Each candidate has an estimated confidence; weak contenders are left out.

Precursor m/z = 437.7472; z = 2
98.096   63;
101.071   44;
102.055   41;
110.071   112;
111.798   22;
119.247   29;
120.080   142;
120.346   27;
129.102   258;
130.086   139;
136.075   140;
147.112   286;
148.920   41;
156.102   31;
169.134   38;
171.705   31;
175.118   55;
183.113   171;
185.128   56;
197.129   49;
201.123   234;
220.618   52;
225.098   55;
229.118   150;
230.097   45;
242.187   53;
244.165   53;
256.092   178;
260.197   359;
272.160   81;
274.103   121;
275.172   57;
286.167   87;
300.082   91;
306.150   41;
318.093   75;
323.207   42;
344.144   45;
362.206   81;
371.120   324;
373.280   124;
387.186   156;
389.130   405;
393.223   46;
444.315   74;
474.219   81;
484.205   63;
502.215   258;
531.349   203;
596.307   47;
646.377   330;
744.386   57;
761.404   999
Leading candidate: IDDSALLK - 99%
PTMs: none; Explained intensity: 70%; Cleavages seen: 7 of 7; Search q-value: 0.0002; Taxon: Saccharomyces cerevisiae; Observed mass: 873.480 Da; Order taken from the database: none
Peak labels: 129.102 is y1-H2O, 130.086 is y1-NH3, 147.112 is y1, 185.128 is internal AL, 201.123 is a2, 229.118 is b2, 242.187 is y2-H2O, 256.092 is internal DSA-H2O, 260.197 is y2, 272.160 is internal SAL, 274.103 is internal DSA, 300.082 is internal DDS-H2O, 318.093 is internal DDS, 344.144 is b3, 373.280 is y3, 387.186 is internal DSAL, 389.130 is internal DDSA, 444.315 is y4, 474.219 is a5, 484.205 is b5-H2O, 502.215 is b5, 531.349 is y5, 646.377 is y6, 761.404 is y7

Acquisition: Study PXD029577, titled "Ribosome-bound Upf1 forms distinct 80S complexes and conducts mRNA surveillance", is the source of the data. The specimen is from Saccharomyces cerevisiae. Conditions of this sample: method: Orbitrap Fusion Lumos, C-terminal FLAG tag dataset. Protein cleavage by trypsin.